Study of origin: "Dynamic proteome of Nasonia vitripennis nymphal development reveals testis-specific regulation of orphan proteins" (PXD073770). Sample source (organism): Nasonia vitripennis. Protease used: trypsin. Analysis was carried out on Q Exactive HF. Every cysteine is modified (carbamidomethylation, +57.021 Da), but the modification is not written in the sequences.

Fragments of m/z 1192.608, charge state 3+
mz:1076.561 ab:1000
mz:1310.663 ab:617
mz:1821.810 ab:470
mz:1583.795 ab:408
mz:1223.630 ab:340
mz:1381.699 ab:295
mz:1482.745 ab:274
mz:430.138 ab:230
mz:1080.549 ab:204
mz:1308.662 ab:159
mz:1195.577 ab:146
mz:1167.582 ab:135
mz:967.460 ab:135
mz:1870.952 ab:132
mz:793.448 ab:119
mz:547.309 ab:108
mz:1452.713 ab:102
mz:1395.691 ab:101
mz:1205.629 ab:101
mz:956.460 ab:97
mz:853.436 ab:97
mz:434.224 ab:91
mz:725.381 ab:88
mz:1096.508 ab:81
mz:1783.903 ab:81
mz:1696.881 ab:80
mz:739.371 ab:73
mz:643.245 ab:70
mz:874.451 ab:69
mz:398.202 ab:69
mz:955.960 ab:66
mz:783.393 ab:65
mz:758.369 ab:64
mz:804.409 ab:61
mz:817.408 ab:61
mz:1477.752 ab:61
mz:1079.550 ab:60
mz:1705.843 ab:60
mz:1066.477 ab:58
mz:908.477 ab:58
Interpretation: VEPGCDPNKVVLSGPGVSSITTASFPADFVIDTAK
P(correct): 99%
Mods: only the fixed ones | Matched intensity: 74% | Residues whose order the peaks leave open: V1-V10, P15-V17, P26-A27, F29-V30, D32-K35
Ion assignments:
* 430.138 = internal PGCD
* 434.224 = y4
* 547.309 = y5
* 783.393 = y15-H2O++
* 793.448 = y7
* 853.436 = b17++
* 908.477 = y8
* 1076.561 = y10
* 1096.508 = b10
* 1167.582 = a11
* 1195.577 = b11
* 1205.629 = y11-H2O
* 1223.630 = y11
* 1308.662 = b12
* 1310.663 = y12
* 1381.699 = y13
* 1395.691 = b13
* 1452.713 = b14
* 1482.745 = y14
* 1583.795 = y15
* 1696.881 = y16
* 1705.843 = b17
* 1783.903 = y17
* 1870.952 = y18